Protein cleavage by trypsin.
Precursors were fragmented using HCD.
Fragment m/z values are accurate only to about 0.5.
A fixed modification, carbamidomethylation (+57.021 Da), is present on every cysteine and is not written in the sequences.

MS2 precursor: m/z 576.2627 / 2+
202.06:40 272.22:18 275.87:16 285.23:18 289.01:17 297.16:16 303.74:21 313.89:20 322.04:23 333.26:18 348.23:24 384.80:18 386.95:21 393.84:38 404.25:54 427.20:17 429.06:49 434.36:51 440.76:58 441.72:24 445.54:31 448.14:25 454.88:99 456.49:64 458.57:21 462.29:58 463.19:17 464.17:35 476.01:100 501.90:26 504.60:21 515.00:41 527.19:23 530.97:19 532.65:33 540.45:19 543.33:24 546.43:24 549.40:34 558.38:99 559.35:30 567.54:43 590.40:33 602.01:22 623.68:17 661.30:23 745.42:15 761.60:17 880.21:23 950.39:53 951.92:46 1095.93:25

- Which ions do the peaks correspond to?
  y4 (462.29) | y5 (590.40) | y6 (661.30) | y9 (950.39) | y9^2 (476.01) | b2 (202.06) | b3 (289.01) | b4 (404.25) | b3-NH3 (272.22) | p-H2O^2 (567.54) | y4 M+1 (463.19)

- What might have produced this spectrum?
  SNSDSAKGEEK
Assignment confidence: 99%
Alternative assignments: none

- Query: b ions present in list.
  b2, b3 and b4.